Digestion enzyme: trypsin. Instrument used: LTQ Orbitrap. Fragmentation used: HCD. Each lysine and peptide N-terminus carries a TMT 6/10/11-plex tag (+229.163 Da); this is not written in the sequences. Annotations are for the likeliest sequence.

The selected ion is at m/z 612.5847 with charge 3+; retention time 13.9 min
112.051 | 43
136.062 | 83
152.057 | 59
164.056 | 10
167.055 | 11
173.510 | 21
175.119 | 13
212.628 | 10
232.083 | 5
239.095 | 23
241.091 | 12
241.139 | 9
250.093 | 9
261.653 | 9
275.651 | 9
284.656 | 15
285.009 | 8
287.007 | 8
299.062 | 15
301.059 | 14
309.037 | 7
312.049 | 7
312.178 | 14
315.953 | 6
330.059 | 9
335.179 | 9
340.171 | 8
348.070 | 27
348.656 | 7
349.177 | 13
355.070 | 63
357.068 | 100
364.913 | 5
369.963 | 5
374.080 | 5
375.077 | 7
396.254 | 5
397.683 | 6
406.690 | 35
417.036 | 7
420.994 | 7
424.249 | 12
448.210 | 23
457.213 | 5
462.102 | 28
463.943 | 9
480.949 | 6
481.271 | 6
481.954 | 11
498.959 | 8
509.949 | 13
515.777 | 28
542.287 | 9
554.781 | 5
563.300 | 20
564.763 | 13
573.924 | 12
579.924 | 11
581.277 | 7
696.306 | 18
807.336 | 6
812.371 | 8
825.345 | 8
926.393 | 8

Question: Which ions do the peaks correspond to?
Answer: {"175.119": "y1", "312.178": "y2", "424.249": "b2", "212.628": "b2(2+)", "481.271": "b3", "241.139": "b3(2+)", "284.656": "b4(2+)", "349.177": "b5(2+)", "812.371": "b6", "406.690": "b6(2+)", "457.213": "b7(2+)", "581.277": "y5-H3PO4", "696.306": "y6-H3PO4", "348.656": "y6-H3PO4(2+)", "825.345": "y7-H3PO4", "926.393": "y8-H3PO4", "275.651": "b4-H2O(2+)", "340.171": "b5-H2O(2+)", "397.683": "b6-H2O(2+)", "448.210": "b7-H2O(2+)", "396.254": "a2", "579.924": "parent-H3PO4(3+)"}

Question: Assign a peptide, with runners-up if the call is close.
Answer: GHGSEDTEDS(+79.97)AEHR
Probability correct: 99%

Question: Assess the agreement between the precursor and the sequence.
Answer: Against the calculated m/z of 612.5847, the error is 0.0 ppm.

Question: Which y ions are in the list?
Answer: y1 and y2.

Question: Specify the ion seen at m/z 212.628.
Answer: The signal at m/z 212.628 corresponds to b2(2+), namely the first 2 residues (GH), charge 2+.

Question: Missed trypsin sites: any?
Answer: None were missed.